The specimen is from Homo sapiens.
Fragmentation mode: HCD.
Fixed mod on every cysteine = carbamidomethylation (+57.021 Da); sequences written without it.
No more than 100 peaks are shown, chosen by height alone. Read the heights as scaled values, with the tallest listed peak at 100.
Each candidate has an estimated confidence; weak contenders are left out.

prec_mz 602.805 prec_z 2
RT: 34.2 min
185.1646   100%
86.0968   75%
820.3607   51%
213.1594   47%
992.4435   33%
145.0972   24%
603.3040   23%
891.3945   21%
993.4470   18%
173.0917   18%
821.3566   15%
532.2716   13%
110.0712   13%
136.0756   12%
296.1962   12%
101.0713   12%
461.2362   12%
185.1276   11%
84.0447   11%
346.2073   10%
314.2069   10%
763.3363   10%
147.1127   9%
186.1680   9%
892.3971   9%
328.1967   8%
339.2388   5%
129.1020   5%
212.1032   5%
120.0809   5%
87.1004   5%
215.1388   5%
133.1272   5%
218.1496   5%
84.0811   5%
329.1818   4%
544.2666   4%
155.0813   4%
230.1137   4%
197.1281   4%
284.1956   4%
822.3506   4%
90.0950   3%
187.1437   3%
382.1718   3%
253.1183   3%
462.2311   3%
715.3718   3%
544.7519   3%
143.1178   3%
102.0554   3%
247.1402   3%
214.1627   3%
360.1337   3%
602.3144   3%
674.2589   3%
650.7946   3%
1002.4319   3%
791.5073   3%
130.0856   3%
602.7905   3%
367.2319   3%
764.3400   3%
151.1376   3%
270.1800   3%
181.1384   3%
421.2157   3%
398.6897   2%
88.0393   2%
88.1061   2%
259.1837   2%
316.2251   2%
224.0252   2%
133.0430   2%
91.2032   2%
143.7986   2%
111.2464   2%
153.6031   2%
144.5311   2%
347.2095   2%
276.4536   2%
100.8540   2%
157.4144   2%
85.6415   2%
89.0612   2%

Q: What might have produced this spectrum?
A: VLTAGCAADQAK
Probability correct: 0.99

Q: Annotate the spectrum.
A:
185.1646	a2
86.0968	imm L/I
820.3607	y8
213.1594	b2
992.4435	y10
145.0972	internal TA-CO
891.3945	y9
993.4470	y10 isotope
173.0917	internal TA
821.3566	y8 isotope
532.2716	y5
296.1962	b3-H2O
101.0713	imm Q
461.2362	y4
84.0447	imm Q-NH3
346.2073	y3
314.2069	b3
763.3363	y7
147.1127	y1
186.1680	a2 isotope
892.3971	y9 isotope
328.1967	y3-H2O
129.1020	y1-H2O
212.1032	internal TAG-H2O
87.1004	imm L/I isotope
215.1388	internal LT
218.1496	y2
84.0811	imm K-NH3
329.1818	y3-NH3
544.2666	y11-H2O 2+
155.0813	internal TA-H2O
230.1137	internal TAG
197.1281	internal LT-H2O
187.1437	internal LT-CO
382.1718	y7 2+
544.7519	y11-NH3 2+
214.1627	b2 isotope
360.1337	internal AGCA
130.0856	y1-NH3
367.2319	b4-H2O
764.3400	y7 isotope
88.0393	imm D
133.0430	imm C(cam)
347.2095	y3 isotope

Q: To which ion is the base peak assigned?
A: m/z 185.1646 is labelled a2, which refers to the first 2 residues (VL), charge 1+, minus CO.